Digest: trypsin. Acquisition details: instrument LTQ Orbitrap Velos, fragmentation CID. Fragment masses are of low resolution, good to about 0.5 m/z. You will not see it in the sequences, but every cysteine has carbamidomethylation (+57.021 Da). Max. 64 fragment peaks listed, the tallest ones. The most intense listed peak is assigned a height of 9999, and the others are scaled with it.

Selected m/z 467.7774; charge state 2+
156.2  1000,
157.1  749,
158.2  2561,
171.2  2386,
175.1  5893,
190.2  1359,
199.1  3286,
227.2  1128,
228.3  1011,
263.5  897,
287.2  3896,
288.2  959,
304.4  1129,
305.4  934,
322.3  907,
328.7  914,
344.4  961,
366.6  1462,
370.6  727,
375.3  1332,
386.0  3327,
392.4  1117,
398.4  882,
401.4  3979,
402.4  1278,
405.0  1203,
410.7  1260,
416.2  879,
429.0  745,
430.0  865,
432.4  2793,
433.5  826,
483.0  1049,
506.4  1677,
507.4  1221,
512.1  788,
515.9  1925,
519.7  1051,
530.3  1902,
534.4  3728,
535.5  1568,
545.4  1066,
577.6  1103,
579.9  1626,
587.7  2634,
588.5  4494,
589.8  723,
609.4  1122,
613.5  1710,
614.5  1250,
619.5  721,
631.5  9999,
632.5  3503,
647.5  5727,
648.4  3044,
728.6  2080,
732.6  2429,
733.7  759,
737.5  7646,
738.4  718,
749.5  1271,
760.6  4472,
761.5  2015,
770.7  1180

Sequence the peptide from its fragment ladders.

The precursor has m/z 467.7774 and charge 2+, which gives a neutral mass of 933.540 Da.

y series | from C-terminus | start H2O + H+ (19.018):
y1 175.1: +156.1 = R
y3 401.4: +226.3 = a gap (could be E + P, or L/I + L/I, in either order)
y4 530.3: +128.9 = E
y5 631.5: +101.2 = T
MH+ - last y ion: 303.0 = a gap (could be F + R, or M(+15.99) + R, in either order)

Reading from the N-terminal end, the b series starts at a proton (1.007):
b2 304.4: +303.4 = a gap (could be F + R, or M(+15.99) + R, in either order)
b4 534.4: +230.0 = a gap (could be D + D, or E + T, or M + V, in either order)
b5 647.5: +113.1 = L/I
b6 760.6: +113.1 = L/I
From the last b ion up to MH+ less water: 155.9 = R

That gives [303.4 Da]TELLR; these steps do not settle the rest. L stands for leucine or isoleucine, which have the same mass.

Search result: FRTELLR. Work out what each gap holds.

Gap 303.4 -> FR (303.170)
The whole peptide comes to 933.540 Da, against 933.540 measured.

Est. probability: 98%
Ions assigned:
  158.2 y1-NH3
  175.1 y1
  287.2 b2-NH3
  304.4 b2
  401.4 y3
  402.4 y3 13C
  530.3 y4
  534.4 b4
  535.5 b4 13C
  619.5 a5
  631.5 y5
  632.5 y5 13C
  647.5 b5
  648.4 b5 13C
  760.6 b6
  761.5 b6 13C